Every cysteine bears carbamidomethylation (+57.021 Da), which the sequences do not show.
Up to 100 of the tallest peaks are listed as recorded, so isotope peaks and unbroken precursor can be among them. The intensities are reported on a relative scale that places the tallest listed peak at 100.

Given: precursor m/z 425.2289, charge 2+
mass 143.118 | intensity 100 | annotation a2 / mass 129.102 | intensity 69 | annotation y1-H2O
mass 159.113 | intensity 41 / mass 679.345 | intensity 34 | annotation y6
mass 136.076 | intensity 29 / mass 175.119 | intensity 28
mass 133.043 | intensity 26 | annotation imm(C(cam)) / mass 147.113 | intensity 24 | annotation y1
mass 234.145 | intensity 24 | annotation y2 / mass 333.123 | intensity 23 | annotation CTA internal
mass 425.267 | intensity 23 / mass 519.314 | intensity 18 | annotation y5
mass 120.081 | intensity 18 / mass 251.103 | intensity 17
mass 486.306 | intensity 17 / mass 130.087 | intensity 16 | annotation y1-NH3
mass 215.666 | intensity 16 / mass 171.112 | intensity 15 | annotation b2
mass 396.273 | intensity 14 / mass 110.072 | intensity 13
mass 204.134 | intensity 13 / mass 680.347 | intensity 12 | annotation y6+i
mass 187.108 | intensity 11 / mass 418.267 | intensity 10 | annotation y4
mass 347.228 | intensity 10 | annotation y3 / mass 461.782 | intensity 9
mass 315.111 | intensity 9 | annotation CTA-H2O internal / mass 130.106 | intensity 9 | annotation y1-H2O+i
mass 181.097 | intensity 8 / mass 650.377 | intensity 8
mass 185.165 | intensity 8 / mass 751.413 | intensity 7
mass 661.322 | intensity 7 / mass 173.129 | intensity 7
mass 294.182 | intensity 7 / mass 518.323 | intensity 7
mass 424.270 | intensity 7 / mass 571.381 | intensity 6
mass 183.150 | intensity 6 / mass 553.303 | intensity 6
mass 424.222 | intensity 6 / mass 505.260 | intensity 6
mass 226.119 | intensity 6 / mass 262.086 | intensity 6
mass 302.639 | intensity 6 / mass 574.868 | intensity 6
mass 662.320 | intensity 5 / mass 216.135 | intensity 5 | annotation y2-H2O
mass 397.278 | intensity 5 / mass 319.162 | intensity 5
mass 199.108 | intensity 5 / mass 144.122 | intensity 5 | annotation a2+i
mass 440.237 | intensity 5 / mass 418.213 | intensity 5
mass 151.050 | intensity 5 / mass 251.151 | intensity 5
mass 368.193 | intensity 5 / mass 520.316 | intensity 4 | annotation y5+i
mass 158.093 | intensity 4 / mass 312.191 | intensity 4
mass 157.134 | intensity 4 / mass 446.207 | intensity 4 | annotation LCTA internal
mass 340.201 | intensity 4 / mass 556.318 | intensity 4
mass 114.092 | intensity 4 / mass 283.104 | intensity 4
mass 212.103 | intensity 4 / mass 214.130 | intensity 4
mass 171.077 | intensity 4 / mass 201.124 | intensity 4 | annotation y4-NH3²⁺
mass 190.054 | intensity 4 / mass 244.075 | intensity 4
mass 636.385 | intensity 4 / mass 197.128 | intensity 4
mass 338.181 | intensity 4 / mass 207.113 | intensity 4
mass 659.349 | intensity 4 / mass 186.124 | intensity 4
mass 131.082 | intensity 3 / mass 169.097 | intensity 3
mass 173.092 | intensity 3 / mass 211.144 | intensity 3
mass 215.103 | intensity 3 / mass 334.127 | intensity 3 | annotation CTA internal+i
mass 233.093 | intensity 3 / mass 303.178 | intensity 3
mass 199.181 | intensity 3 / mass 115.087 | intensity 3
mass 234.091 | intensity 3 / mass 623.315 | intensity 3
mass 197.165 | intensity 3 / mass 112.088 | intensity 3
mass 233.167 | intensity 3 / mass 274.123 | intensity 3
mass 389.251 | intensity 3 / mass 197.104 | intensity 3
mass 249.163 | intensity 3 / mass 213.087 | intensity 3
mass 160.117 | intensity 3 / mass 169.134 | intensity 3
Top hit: GLCTAISK
Estimated probability: 99%
Monoisotopic mass: 848.4426 Da; Precursor mass error: +0.8 ppm; Share of listed intensity explained: 44%; Backbone bonds with an ion: 6 of 7; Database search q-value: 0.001; Organism: Brachypodium distachyon; Measured neutral mass: 848.443 Da; Order taken from the database: G1-L2

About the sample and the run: Organism(s): Brachypodium distachyon. Sample details: material: leaf; health: healthy; extract: co-immunoprecipitation eluate, in-gel trypsin digest. Cleaved with trypsin. Acquisition: HCD on Q Exactive HF.